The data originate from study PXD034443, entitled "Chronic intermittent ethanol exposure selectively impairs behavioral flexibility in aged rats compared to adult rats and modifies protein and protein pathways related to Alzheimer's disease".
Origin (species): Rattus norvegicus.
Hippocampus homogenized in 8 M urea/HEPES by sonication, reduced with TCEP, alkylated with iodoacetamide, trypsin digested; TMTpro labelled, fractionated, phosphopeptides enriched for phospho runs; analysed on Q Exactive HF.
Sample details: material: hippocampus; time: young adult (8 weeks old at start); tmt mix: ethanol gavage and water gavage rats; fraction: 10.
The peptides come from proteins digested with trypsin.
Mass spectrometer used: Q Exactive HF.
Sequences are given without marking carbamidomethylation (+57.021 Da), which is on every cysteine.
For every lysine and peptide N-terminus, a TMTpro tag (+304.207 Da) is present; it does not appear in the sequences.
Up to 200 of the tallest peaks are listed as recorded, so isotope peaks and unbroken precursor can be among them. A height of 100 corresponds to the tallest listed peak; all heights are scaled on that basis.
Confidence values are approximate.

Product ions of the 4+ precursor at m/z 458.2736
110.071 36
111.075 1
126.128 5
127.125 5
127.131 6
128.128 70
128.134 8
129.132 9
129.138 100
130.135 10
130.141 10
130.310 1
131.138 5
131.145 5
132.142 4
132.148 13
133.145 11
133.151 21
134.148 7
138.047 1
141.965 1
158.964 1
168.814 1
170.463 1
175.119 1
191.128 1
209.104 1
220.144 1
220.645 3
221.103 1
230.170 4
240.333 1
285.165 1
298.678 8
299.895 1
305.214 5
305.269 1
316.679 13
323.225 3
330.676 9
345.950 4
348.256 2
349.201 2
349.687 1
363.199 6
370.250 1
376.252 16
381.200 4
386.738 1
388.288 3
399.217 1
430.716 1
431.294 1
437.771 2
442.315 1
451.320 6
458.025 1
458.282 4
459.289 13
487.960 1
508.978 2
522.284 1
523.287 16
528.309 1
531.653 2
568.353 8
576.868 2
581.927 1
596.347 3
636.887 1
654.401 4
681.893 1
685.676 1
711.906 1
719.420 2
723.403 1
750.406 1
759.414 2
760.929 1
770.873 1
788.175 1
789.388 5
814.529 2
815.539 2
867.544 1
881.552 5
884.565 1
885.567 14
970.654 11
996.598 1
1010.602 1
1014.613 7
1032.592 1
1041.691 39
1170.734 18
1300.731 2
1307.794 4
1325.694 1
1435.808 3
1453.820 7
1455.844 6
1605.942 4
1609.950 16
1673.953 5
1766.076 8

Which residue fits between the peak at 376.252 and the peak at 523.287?
That is a gap of 147.035, so it matches methionine (M) with oxidation (residue mass 147.035).

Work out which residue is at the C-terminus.
Residue: lysine (K).

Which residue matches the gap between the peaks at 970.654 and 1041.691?
Subtraction gives 71.037, which matches the residue mass of alanine (A) (71.037).

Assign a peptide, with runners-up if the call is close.
AM[Oxidation]HEASKK (confident, 99%)

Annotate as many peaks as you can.
110.07 imm(H) | 111.08 imm(H) M+1 | 126.13 reporter ion | 127.13 reporter ion | 127.13 reporter ion | 128.13 reporter ion | 128.13 reporter ion | 129.13 reporter ion | 129.14 reporter ion | 130.14 reporter ion | 130.14 reporter ion | 131.14 reporter ion | 131.15 reporter ion | 132.14 reporter ion | 132.15 reporter ion | 133.15 reporter ion | 133.15 reporter ion | 134.15 reporter ion | 305.21 intact tag | 330.68 b3²⁺ | 348.26 a1 | 376.25 b1 | 430.72 b5²⁺ | 442.32 y2²⁺ | 451.32 y1 | 459.29 b2-CH4SO | 523.29 b2 | 576.87 y5-H2O²⁺ | 596.35 b3-CH4SO | 654.40 y6²⁺ | 789.39 b4 | 970.65 y3 | 1041.69 y4 | 1170.73 y5 | 1307.79 y6

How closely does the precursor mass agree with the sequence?
With a calculated m/z of 458.2735, the error comes to +0.1 ppm.

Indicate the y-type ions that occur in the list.
y1, y2, y3, y4, y5 and y6.